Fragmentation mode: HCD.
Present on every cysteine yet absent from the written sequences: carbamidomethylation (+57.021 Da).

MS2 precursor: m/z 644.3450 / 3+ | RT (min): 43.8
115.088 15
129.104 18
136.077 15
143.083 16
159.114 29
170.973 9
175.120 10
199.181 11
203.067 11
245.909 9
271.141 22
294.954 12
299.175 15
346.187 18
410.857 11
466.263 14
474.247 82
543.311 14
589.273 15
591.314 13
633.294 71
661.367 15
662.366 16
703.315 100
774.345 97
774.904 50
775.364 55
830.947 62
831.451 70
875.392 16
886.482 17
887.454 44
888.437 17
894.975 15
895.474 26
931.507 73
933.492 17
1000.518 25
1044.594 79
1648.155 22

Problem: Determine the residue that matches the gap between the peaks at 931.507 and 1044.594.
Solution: Subtraction gives 113.087, which matches the residue mass of leucine or isoleucine (L/I) (113.084).

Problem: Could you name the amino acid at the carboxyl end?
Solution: Arginine (R).

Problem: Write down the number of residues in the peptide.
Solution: Residues: 17.

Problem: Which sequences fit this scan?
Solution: VFKN(+0.98)GRVEIIANDQGNR 99%

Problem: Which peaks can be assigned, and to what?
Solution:
175.120 → y1+
299.175 → int IAN
346.187 → y3+
466.263 → b8++
474.247 → y4+
589.273 → y5+
703.315 → y6+
774.345 → y7+
887.454 → y8+
931.507 → b8+
1000.518 → y9+
1044.594 → b9+

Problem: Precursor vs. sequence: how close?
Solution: The deviation from the calculated m/z of 644.3413 is +5.7 ppm.

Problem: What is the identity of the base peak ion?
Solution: The peak at m/z 703.315 belongs to y6+, i.e. the last 6 residues (NDQGNR), charge 1+.